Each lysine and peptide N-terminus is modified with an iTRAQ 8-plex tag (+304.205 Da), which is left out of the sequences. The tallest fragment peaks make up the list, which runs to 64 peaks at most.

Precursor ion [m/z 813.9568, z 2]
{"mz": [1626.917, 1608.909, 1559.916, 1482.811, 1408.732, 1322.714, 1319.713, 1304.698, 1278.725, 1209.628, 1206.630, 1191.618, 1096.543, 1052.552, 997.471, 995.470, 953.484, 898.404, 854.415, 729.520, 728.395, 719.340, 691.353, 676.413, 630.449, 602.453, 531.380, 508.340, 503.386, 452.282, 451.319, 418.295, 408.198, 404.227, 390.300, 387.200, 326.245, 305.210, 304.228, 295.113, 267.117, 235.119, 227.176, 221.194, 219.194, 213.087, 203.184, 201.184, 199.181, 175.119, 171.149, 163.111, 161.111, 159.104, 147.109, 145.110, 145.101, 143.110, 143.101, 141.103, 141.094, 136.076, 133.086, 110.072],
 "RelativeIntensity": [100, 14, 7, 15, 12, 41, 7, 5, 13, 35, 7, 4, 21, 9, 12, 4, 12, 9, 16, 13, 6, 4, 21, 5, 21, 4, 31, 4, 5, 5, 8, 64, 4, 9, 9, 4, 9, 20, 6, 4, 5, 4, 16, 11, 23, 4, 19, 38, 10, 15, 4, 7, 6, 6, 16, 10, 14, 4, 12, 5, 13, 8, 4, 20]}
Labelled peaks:
* 1626.917 = prec
* 418.295 = b1
* 1209.628 = y9
* 531.380 = b2
* 1096.543 = y8
* 630.449 = b3
* 110.072 = immonium H
* 305.210 = tag ion
* 175.119 = y1
* 997.471 = y7
* 390.300 = a1
* 503.386 = a2
* 602.453 = a3
* 1191.618 = y9-H2O
Possible peptides:
1. LLVHQRM[Dioxidation]HTR (40%)
2. other (60%)

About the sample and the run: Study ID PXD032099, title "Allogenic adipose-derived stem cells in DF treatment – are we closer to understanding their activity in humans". Organism of origin: Homo sapiens. Conditions of this sample: material: wound scraping; clinical group: neuropathic diabetic foot ulcer. The proteins underwent trypsin digestion. The mass spectrometer was Q Exactive. The peak lists were processed by MaxQuant, which moves fragments of known charge to their 1+ m/z.